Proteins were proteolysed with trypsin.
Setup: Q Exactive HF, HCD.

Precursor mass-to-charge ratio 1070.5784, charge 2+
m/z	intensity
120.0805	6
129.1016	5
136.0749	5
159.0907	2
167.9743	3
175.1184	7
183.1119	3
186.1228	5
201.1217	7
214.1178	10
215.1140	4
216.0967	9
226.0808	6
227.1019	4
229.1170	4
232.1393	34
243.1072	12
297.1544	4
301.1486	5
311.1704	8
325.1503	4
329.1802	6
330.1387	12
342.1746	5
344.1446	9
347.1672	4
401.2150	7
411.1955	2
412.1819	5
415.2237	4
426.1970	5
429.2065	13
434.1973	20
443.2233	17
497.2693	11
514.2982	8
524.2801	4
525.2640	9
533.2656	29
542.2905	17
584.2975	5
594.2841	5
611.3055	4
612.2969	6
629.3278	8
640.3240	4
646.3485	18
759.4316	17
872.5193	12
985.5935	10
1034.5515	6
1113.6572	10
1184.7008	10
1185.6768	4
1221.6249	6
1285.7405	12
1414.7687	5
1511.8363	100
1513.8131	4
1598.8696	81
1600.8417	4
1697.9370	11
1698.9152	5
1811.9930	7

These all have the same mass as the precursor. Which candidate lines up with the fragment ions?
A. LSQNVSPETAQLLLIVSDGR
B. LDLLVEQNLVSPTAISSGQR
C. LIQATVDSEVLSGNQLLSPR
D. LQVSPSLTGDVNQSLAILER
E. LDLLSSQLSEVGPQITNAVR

A, peptide LSQNVSPETAQLLLIVSDGR.

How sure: near certain
Annotated peaks:
175.1184 → y1
183.1119 → b2-H2O
186.1228 → internal-NV-CO
201.1217 → b2
214.1178 → internal-NV
215.1140 → y2-NH3
216.0967 → internal-SQ
227.1019 → internal-PE
232.1393 → y2
243.1072 → internal-QN
301.1486 → internal-NVS
311.1704 → b3-H2O
329.1802 → b3
330.1387 → y3-NH3
342.1746 → internal-QNV
347.1672 → y3
426.1970 → b4-NH3
429.2065 → internal-SQNV
434.1973 → y4
443.2233 → b4
514.2982 → a5
524.2801 → b5-H2O
525.2640 → b5-NH3
533.2656 → y5
542.2905 → b5
612.2969 → b6-NH3
629.3278 → b6
640.3240 → internal-PETAQL
646.3485 → y6
759.4316 → y7
872.5193 → y8
985.5935 → y9
1113.6572 → y10
1184.7008 → y11
1285.7405 → y12
1511.8363 → y14
1598.8696 → y15
1697.9370 → y16
1811.9930 → y17